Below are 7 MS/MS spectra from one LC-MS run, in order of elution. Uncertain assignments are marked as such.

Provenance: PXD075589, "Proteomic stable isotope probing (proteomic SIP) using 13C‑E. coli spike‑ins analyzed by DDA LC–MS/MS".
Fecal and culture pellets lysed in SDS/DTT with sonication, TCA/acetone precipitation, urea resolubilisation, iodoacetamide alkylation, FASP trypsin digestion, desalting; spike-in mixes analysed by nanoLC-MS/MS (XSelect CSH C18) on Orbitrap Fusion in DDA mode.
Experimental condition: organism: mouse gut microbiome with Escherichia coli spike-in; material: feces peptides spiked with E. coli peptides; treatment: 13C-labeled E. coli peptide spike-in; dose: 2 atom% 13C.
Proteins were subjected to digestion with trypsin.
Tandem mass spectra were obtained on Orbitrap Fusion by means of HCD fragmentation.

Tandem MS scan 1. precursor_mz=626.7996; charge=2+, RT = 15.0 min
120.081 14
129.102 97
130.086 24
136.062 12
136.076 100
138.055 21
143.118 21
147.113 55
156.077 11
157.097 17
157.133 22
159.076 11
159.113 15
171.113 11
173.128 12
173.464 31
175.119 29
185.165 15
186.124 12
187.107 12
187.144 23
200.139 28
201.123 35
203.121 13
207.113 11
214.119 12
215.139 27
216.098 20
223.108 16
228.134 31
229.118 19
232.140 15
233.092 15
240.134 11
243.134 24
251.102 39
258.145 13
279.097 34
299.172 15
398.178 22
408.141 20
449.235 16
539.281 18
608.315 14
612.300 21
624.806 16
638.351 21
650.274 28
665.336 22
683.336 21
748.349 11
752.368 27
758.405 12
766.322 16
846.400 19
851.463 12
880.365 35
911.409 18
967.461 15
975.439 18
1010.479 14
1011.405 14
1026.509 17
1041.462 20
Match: GVENTSGPLGQGH 95%
Monoisotopic mass: 1251.5844 Da
Neutral mass: 1251.585 Da
Labelled peaks:
120.081 14 unknown
129.102 97 a2
130.086 24 unknown
136.062 12 unknown
136.076 100 unknown
138.055 21 unknown
143.118 21 unknown
147.113 55 unknown
156.077 11 y1
157.097 17 b2
157.133 22 unknown
159.076 11 unknown
159.113 15 unknown
171.113 11 unknown
173.128 12 unknown
173.464 31 unknown
175.119 29 unknown
185.165 15 unknown
186.124 12 unknown
187.107 12 unknown
187.144 23 unknown
200.139 28 unknown
201.123 35 unknown
203.121 13 unknown
207.113 11 unknown
214.119 12 unknown
215.139 27 unknown
216.098 20 unknown
223.108 16 unknown
228.134 31 unknown
229.118 19 unknown
232.140 15 unknown
233.092 15 unknown
240.134 11 unknown
243.134 24 unknown
251.102 39 unknown
258.145 13 a3
279.097 34 unknown
299.172 15 unknown
398.178 22 y4
408.141 20 unknown
449.235 16 unknown
539.281 18 unknown
608.315 14 y6
612.300 21 unknown
624.806 16 unknown
638.351 21 unknown
650.274 28 unknown
665.336 22 y7
683.336 21 unknown
748.349 11 unknown
752.368 27 y8
758.405 12 unknown
766.322 16 unknown
846.400 19 unknown
851.463 12 unknown
880.365 35 unknown
911.409 18 unknown
967.461 15 y10
975.439 18 unknown
1010.479 14 unknown
1011.405 14 unknown
1026.509 17 unknown
1041.462 20 unknown

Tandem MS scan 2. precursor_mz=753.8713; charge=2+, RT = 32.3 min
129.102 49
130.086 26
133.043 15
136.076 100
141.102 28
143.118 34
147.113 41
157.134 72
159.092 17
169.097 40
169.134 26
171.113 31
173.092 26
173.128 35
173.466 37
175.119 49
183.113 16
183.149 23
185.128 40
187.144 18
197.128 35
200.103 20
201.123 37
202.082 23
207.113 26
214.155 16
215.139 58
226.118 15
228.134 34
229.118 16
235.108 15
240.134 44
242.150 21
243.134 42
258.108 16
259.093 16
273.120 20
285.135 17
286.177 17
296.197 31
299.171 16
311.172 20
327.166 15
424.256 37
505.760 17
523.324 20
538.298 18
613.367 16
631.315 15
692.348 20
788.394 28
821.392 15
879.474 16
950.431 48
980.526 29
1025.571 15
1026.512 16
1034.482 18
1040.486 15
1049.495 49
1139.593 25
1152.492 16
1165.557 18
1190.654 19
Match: ALNSAVEESEESIK with an M+1 precursor 99%
Monoisotopic mass: 1504.7257 Da
Neutral mass: 1505.728 Da (M+1 peak)
Labelled peaks:
129.102 49 y1-H2O
130.086 26 y1-NH3
133.043 15 unknown
136.076 100 unknown
141.102 28 unknown
143.118 34 unknown
147.113 41 y1
157.134 72 a2
159.092 17 unknown
169.097 40 unknown
169.134 26 unknown
171.113 31 unknown
173.092 26 unknown
173.128 35 unknown
173.466 37 unknown
175.119 49 unknown
183.113 16 unknown
183.149 23 unknown
185.128 40 b2
187.144 18 unknown
197.128 35 unknown
200.103 20 unknown
201.123 37 unknown
202.082 23 unknown
207.113 26 unknown
214.155 16 unknown
215.139 58 unknown
226.118 15 unknown
228.134 34 unknown
229.118 16 unknown
235.108 15 unknown
240.134 44 unknown
242.150 21 unknown
243.134 42 unknown
258.108 16 unknown
259.093 16 unknown
273.120 20 unknown
285.135 17 unknown
286.177 17 unknown
296.197 31 unknown
299.171 16 b3
311.172 20 unknown
327.166 15 unknown
424.256 37 unknown
505.760 17 unknown
523.324 20 unknown
538.298 18 b6-H2O
613.367 16 unknown
631.315 15 unknown
692.348 20 y6
788.394 28 unknown
821.392 15 y7
879.474 16 unknown
950.431 48 y8
980.526 29 unknown
1025.571 15 unknown
1026.512 16 unknown
1034.482 18 unknown
1040.486 15 unknown
1049.495 49 y9
1139.593 25 unknown
1152.492 16 unknown
1165.557 18 unknown
1190.654 19 unknown

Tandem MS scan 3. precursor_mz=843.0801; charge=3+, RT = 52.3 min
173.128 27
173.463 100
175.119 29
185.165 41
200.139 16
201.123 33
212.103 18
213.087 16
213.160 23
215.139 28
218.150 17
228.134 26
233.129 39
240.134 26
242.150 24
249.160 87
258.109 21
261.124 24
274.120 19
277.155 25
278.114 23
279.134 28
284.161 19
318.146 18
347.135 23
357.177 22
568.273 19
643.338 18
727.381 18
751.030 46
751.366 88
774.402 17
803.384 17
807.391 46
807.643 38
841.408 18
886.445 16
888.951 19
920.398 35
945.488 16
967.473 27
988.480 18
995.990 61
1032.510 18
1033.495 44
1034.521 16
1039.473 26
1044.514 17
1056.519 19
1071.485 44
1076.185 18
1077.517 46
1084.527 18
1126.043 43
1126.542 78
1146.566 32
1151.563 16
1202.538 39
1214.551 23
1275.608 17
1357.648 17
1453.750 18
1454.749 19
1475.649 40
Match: LYPYGYTSEPAPDKEELDQLAK 90%
Monoisotopic mass: 2526.2166 Da
Neutral mass: 2526.218 Da
Labelled peaks:
173.128 27 unknown
173.463 100 unknown
175.119 29 unknown
185.165 41 unknown
200.139 16 y2-H2O
201.123 33 y2-NH3
212.103 18 unknown
213.087 16 unknown
213.160 23 unknown
215.139 28 unknown
218.150 17 y2
228.134 26 unknown
233.129 39 unknown
240.134 26 unknown
242.150 24 unknown
249.160 87 a2
258.109 21 unknown
261.124 24 unknown
274.120 19 unknown
277.155 25 b2
278.114 23 unknown
279.134 28 unknown
284.161 19 unknown
318.146 18 int(PYG)
347.135 23 unknown
357.177 22 int(LDQ)
568.273 19 unknown
643.338 18 y11 2+
727.381 18 y13 2+
751.030 46 y20 3+
751.366 88 y20 3+ iso1
774.402 17 unknown
803.384 17 unknown
807.391 46 unknown
807.643 38 unknown
841.408 18 unknown
886.445 16 unknown
888.951 19 unknown
920.398 35 unknown
945.488 16 y8
967.473 27 y17 2+
988.480 18 unknown
995.990 61 y18 2+
1032.510 18 unknown
1033.495 44 unknown
1034.521 16 unknown
1039.473 26 unknown
1044.514 17 unknown
1056.519 19 unknown
1071.485 44 unknown
1076.185 18 unknown
1077.517 46 y19 2+
1084.527 18 unknown
1126.043 43 y20 2+
1126.542 78 y20 2+ iso1
1146.566 32 unknown
1151.563 16 unknown
1202.538 39 unknown
1214.551 23 unknown
1275.608 17 unknown
1357.648 17 unknown
1453.750 18 y13
1454.749 19 y13 iso1
1475.649 40 unknown

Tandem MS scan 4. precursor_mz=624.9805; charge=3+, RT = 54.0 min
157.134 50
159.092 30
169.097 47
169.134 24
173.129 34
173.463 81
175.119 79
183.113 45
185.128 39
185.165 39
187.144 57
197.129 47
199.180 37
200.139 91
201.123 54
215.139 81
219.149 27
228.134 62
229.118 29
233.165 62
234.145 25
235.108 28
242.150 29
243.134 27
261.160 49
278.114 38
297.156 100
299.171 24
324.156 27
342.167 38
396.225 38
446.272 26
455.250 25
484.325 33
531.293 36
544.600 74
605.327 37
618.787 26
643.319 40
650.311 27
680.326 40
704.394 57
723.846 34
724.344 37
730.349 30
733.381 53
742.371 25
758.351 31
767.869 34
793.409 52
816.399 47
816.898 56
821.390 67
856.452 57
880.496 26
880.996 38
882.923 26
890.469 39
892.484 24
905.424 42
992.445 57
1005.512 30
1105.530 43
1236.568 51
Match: AGLPAQVMIDFSHANSSK 50%; AGLAPQVMIDFSHANSSK 40%
More than one peptide fits the precursor and some of the fragments.
Neutral mass: 1871.920 Da
Labelled peaks (best match):
157.134 50 unknown
159.092 30 unknown
169.097 47 unknown
169.134 24 unknown
173.129 34 unknown
173.463 81 unknown
175.119 79 unknown
183.113 45 unknown
185.128 39 unknown
185.165 39 unknown
187.144 57 unknown
197.129 47 unknown
199.180 37 unknown
200.139 91 unknown
201.123 54 unknown
215.139 81 unknown
219.149 27 unknown
228.134 62 unknown
229.118 29 unknown
233.165 62 unknown
234.145 25 y2
235.108 28 unknown
242.150 29 b3
243.134 27 unknown
261.160 49 unknown
278.114 38 unknown
297.156 100 unknown
299.171 24 unknown
324.156 27 unknown
342.167 38 unknown
396.225 38 unknown
446.272 26 unknown
455.250 25 unknown
484.325 33 unknown
531.293 36 unknown
544.600 74 y15 3+
605.327 37 unknown
618.787 26 y11 2+
643.319 40 y6
650.311 27 unknown
680.326 40 unknown
704.394 57 unknown
723.846 34 unknown
724.344 37 unknown
730.349 30 y7
733.381 53 unknown
742.371 25 unknown
758.351 31 unknown
767.869 34 y14 2+
793.409 52 unknown
816.399 47 y15 2+
816.898 56 y15 2+ iso1
821.390 67 unknown
856.452 57 unknown
880.496 26 unknown
880.996 38 unknown
882.923 26 unknown
890.469 39 unknown
892.484 24 unknown
905.424 42 unknown
992.445 57 y9
1005.512 30 unknown
1105.530 43 y10
1236.568 51 y11

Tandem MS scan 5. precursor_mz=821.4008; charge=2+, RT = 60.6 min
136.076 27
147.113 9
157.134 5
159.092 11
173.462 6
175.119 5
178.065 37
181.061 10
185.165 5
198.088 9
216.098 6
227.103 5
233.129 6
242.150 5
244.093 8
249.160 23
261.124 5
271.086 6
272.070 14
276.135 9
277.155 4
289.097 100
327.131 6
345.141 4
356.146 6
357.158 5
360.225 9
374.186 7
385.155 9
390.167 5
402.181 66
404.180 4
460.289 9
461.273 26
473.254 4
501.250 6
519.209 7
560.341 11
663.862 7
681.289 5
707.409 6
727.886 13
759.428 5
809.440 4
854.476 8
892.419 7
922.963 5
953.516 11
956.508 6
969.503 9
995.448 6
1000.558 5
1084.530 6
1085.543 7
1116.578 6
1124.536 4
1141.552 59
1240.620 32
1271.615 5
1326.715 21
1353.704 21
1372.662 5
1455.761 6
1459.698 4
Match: C[+57.0215]QLVGDDFFVTNVK 75%; something else 25%
Neutral mass: 1640.787 Da
Labelled peaks:
136.076 27 unknown
147.113 9 y1
157.134 5 unknown
159.092 11 unknown
173.462 6 unknown
175.119 5 unknown
178.065 37 unknown
181.061 10 unknown
185.165 5 unknown
198.088 9 int(TN-H2O)
216.098 6 int(TN)
227.103 5 unknown
233.129 6 unknown
242.150 5 int(QL)
244.093 8 unknown
249.160 23 unknown
261.124 5 unknown
271.086 6 b2-H2O
272.070 14 b2-NH3
276.135 9 unknown
277.155 4 unknown
289.097 100 b2
327.131 6 unknown
345.141 4 unknown
356.146 6 unknown
357.158 5 unknown
360.225 9 y3
374.186 7 a3
385.155 9 b3-NH3
390.167 5 unknown
402.181 66 b3
404.180 4 unknown
460.289 9 unknown
461.273 26 y4
473.254 4 a4
501.250 6 b4
519.209 7 unknown
560.341 11 y5
663.862 7 unknown
681.289 5 unknown
707.409 6 y6
727.886 13 unknown
759.428 5 unknown
809.440 4 unknown
854.476 8 y7
892.419 7 unknown
922.963 5 unknown
953.516 11 unknown
956.508 6 unknown
969.503 9 y8
995.448 6 unknown
1000.558 5 unknown
1084.530 6 y9
1085.543 7 unknown
1116.578 6 unknown
1124.536 4 y10-NH3
1141.552 59 y10
1240.620 32 y11
1271.615 5 unknown
1326.715 21 unknown
1353.704 21 y12
1372.662 5 unknown
1455.761 6 unknown
1459.698 4 unknown

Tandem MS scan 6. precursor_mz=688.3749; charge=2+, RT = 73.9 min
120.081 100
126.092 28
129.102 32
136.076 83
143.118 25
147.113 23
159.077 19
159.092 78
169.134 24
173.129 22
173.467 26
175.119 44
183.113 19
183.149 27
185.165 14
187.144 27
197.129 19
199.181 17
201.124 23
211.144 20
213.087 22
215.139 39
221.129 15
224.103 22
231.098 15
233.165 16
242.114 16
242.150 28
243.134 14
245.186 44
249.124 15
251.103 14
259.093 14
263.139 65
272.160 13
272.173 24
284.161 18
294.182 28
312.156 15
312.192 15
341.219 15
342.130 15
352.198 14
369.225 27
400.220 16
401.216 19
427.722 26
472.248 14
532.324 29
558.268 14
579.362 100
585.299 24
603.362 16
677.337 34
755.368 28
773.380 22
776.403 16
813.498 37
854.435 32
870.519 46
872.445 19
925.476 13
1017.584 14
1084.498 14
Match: SALQNATSVASTLL 90%
Monoisotopic mass: 1374.7355 Da
Neutral mass: 1374.735 Da
Labelled peaks:
120.081 100 unknown
126.092 28 unknown
129.102 32 unknown
136.076 83 unknown
143.118 25 unknown
147.113 23 unknown
159.077 19 b2
159.092 78 unknown
169.134 24 unknown
173.129 22 unknown
173.467 26 unknown
175.119 44 unknown
183.113 19 unknown
183.149 27 unknown
185.165 14 unknown
187.144 27 unknown
197.129 19 unknown
199.181 17 unknown
201.124 23 unknown
211.144 20 unknown
213.087 22 unknown
215.139 39 unknown
221.129 15 unknown
224.103 22 unknown
231.098 15 unknown
233.165 16 unknown
242.114 16 unknown
242.150 28 unknown
243.134 14 unknown
245.186 44 y2
249.124 15 unknown
251.103 14 unknown
259.093 14 unknown
263.139 65 unknown
272.160 13 b3
272.173 24 unknown
284.161 18 unknown
294.182 28 unknown
312.156 15 unknown
312.192 15 unknown
341.219 15 unknown
342.130 15 unknown
352.198 14 unknown
369.225 27 unknown
400.220 16 b4
401.216 19 unknown
427.722 26 unknown
472.248 14 unknown
532.324 29 unknown
558.268 14 unknown
579.362 100 unknown
585.299 24 b6
603.362 16 unknown
677.337 34 unknown
755.368 28 b8-H2O
773.380 22 b8
776.403 16 unknown
813.498 37 unknown
854.435 32 b9-H2O
870.519 46 unknown
872.445 19 b9
925.476 13 b10-H2O
1017.584 14 unknown
1084.498 14 unknown

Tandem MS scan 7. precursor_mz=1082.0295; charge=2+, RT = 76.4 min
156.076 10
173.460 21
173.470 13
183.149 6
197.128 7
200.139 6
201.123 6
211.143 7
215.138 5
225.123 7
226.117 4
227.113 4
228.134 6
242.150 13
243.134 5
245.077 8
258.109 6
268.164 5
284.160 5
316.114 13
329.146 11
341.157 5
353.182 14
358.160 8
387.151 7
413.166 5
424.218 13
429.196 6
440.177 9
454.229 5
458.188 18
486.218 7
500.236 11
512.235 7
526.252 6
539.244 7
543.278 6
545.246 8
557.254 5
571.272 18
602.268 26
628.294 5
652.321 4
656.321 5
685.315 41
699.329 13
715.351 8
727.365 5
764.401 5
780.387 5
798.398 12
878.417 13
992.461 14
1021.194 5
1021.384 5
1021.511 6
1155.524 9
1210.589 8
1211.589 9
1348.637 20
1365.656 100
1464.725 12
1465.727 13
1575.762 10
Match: AAADELQVPLYNYLGGFNAH 99%
Monoisotopic mass: 2162.0433 Da
Neutral mass: 2162.044 Da
Labelled peaks:
156.076 10 y1
173.460 21 unknown
173.470 13 unknown
183.149 6 int(PL-CO)
197.128 7 int(VP)
200.139 6 int(QV-CO)
201.123 6 unknown
211.143 7 int(PL)
215.138 5 int(EL-CO)
225.123 7 int(EL-H2O)
226.117 4 unknown
227.113 4 y2
228.134 6 int(QV)
242.150 13 int(LQ)
243.134 5 int(EL)
245.077 8 int(DE)
258.109 6 int(AAD)
268.164 5 unknown
284.160 5 unknown
316.114 13 int(ADE)
329.146 11 b4
341.157 5 y3
353.182 14 unknown
358.160 8 int(DEL)
387.151 7 int(AADE)
413.166 5 unknown
424.218 13 unknown
429.196 6 int(ADEL)
440.177 9 b5-H2O
454.229 5 unknown
458.188 18 b5
486.218 7 int(DELQ)
500.236 11 unknown
512.235 7 unknown
526.252 6 unknown
539.244 7 unknown
543.278 6 a6
545.246 8 y5
557.254 5 unknown
571.272 18 b6
602.268 26 y6
628.294 5 unknown
652.321 4 unknown
656.321 5 unknown
685.315 41 unknown
699.329 13 b7
715.351 8 y7
727.365 5 unknown
764.401 5 int(PLYNYL)
780.387 5 b8-H2O
798.398 12 b8
878.417 13 y8
992.461 14 y9
1021.194 5 unknown
1021.384 5 unknown
1021.511 6 unknown
1155.524 9 y10
1210.589 8 unknown
1211.589 9 unknown
1348.637 20 y12-NH3
1365.656 100 y12
1464.725 12 y13
1465.727 13 y13 iso1
1575.762 10 y14-NH3